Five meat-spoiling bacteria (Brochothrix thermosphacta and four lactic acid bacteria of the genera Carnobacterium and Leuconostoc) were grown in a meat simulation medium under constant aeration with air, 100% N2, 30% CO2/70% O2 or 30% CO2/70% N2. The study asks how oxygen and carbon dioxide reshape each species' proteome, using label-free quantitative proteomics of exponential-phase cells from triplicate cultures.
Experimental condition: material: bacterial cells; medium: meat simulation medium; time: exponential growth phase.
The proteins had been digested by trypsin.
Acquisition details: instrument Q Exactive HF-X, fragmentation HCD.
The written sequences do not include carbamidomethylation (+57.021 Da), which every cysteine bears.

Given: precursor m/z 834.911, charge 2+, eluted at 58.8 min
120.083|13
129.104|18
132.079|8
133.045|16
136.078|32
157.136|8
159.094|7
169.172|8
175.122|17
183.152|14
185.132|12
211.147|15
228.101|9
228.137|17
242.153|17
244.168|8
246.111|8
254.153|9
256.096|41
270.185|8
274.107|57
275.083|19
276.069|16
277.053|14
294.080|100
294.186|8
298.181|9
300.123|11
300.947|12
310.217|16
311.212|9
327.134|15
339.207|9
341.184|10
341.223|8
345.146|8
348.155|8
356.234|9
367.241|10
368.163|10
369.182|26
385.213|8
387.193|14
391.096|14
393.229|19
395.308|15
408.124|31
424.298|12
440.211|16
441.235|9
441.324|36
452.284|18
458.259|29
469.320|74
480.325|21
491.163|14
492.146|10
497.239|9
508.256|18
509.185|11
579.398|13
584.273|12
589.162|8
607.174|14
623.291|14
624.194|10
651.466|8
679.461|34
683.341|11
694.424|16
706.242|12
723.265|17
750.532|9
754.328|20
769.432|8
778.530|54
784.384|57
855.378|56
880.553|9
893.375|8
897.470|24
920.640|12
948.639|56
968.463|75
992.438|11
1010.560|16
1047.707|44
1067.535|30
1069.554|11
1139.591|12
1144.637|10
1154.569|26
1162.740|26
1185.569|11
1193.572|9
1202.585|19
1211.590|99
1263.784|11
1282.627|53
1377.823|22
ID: DGTLAGSVLTMDDAFR - 99%
Modifications: none
Chemical formula: C70H113N19O26S
Calculated mass: 1667.7825 Da
Share of listed intensity explained: 32%
Backbone bonds with an ion: 12 of 15
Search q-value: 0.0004
Residues whose order the peaks leave open: D1-T3, A14-F15
Marked peaks:
m/z 120.083: imm. F
m/z 175.122: y1
m/z 242.153: int(LAG)
m/z 246.111: a3
m/z 256.096: b3-H2O
m/z 274.107: b3
m/z 369.182: b4-H2O
m/z 387.193: b4
m/z 393.229: y3
m/z 497.239: b6-H2O
m/z 508.256: y4
m/z 584.273: b7-H2O
m/z 623.291: y5
m/z 683.341: b8-H2O
m/z 754.328: y6
m/z 855.378: y7
m/z 968.463: y8
m/z 1067.535: y9
m/z 1154.569: y10
m/z 1193.572: y11-H2O
m/z 1211.590: y11
m/z 1282.627: y12